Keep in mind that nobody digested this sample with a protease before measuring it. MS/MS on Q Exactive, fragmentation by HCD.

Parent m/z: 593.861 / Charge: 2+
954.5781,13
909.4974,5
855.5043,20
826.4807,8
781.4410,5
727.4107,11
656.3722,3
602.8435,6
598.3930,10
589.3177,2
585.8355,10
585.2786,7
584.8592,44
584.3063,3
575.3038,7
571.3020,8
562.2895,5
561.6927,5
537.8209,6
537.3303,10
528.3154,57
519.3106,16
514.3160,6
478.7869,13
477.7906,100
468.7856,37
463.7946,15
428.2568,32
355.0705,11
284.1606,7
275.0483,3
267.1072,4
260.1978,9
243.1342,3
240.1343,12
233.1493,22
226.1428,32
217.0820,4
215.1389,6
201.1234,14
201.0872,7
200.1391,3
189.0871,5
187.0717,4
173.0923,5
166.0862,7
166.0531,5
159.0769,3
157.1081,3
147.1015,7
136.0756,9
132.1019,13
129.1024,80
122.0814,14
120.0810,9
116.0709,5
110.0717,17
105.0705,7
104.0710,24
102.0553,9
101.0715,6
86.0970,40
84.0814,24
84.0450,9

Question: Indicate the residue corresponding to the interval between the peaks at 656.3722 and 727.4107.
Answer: The gap is 71.0385, which matches alanine (A), residue mass 71.0371.

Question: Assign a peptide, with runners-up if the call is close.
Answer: {"REKELAKVTI": "99%"}

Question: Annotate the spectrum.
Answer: 132.1019 = y1; 233.1493 = y2; 656.3722 = b5; 727.4107 = b6; 855.5043 = b7; 428.2568 = b7++; 954.5781 = b8; 477.7906 = b8++; 528.3154 = b9++; 215.1389 = y2-H2O; 468.7856 = b8-H2O++; 519.3106 = b9-H2O++; 584.8592 = precursor-H2O++; 200.1391 = internal AK; 201.1234 = internal VT; 243.1342 = internal EL; 84.0450 = E-H2O immonium; 84.0814 = K-NH3 immonium; 86.0970 = L/I immonium; 102.0553 = E immonium

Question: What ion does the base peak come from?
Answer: m/z 477.7906 is identified as b8++, representing the first 8 residues (REKELAKV), charge 2+.

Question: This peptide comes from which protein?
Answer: Huntingtin-interacting protein K (HYPK, Q9NX55), residues 73 to 82.